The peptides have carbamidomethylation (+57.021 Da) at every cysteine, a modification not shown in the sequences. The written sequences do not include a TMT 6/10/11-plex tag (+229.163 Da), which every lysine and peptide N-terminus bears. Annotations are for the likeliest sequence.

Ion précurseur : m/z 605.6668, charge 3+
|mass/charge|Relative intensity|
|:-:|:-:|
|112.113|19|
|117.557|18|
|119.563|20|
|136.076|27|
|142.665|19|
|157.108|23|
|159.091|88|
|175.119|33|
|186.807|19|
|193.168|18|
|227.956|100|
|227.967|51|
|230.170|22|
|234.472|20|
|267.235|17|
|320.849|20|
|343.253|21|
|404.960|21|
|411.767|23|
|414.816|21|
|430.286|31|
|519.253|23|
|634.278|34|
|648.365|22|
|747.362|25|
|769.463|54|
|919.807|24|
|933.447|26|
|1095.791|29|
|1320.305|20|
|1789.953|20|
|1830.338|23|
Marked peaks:
157.11,y1-H2O
159.09,imm. W
175.12,y1
230.17,tag ion
343.25,b1
430.29,b2
519.25,y4
634.28,y5
747.36,y6
769.46,b5
933.45,y7
Candidate: ISPLELWLDNTER
Estimated probability: 0.99
Modified residues: only the fixed ones
Mass error: +0.5 ppm
Explained intensity: 41%
Cleavages seen: 8 of 12
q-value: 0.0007

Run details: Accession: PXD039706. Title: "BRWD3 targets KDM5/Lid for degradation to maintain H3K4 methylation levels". This one is from Drosophila melanogaster. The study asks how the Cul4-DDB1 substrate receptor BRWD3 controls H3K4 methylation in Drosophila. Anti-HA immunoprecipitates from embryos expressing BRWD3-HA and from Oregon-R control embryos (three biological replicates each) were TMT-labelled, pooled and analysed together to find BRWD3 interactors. Conditions of this sample: material: embryos; time: 18-24 h after egg laying; extract: anti-HA immunoprecipitation; mixed conditions: BRWD3-HA IP and Oregon-R control IP, 3 replicates each. The digesting enzyme was trypsin. These are HCD spectra acquired on Orbitrap Fusion.